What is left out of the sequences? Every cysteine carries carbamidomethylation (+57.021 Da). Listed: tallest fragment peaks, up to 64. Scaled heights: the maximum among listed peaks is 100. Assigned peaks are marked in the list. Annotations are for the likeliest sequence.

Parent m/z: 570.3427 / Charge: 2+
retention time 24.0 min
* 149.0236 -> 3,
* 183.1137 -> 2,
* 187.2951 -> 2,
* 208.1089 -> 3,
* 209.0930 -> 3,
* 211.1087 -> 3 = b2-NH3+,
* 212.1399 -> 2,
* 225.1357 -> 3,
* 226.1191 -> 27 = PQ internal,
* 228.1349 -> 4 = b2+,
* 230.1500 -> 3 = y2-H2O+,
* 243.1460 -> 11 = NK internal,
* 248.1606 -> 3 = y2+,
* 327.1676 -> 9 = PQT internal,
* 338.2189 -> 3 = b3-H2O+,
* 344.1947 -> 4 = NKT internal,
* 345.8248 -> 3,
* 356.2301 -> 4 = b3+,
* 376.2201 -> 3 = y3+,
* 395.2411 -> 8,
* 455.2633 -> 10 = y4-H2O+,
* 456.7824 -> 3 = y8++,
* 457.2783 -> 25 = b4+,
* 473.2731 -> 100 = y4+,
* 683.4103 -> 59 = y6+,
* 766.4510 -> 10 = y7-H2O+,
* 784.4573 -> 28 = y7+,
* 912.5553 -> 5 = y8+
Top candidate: LNKTPIPQTK
Confidence in the match: confident
Elemental formula: C51H90N14O15
Mass error: -0.1 ppm
Matched intensity: 91%
Species: Mus musculus
Order taken from the database: L1-N2, P5-I6, T9-K10

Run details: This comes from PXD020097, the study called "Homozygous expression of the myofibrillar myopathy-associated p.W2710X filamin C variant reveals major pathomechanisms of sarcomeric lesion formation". The biological source of the sample is Mus musculus. Sample details: material: soleus muscle fiber sarcoplasm, laser-microdissected; extract: tryptic digest. The digest was prepared with trypsin. Instrument: Q Exactive.